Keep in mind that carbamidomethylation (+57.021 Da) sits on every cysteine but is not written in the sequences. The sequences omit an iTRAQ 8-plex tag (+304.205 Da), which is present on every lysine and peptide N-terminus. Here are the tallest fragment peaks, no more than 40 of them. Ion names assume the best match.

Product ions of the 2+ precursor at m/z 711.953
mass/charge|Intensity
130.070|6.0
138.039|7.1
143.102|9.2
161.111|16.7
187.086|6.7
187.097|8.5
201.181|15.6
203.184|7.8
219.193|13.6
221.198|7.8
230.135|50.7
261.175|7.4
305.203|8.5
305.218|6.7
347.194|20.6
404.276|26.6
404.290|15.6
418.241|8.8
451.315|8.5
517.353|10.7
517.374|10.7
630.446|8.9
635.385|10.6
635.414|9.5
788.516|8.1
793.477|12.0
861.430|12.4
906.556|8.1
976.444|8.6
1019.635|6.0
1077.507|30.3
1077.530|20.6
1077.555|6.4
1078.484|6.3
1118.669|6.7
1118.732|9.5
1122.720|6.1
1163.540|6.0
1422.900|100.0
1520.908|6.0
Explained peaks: b1 at 404.276, y1 at 451.315, b2 at 517.374, b3 at 630.446, y3 at 635.414, b5 at 788.516, y5 at 793.477, y6 at 906.556, y7 at 1019.635
Candidate peptides:
- VIISAPSK | 0.95
Modified residues: only the fixed ones
Elemental formula: C51[13C]14H115N15[15N]2O17
Share of listed intensity explained: 18%
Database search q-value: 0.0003
Precursor neutral mass: 1421.891 Da
Residues whose order the peaks leave open: S4-A5, P6-S7

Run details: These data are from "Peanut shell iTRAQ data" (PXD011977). Taxon: Arachis hypogaea. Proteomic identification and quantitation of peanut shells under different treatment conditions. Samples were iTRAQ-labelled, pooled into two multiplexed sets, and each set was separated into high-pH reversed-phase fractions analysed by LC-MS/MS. Conditions of this sample: run type: fraction series; material: shell; extract: high-pH reversed-phase peptide fraction; itraq channels: mixed treatment conditions. The proteins underwent trypsin digestion. The experiment used TripleTOF 5600 as its mass spectrometer.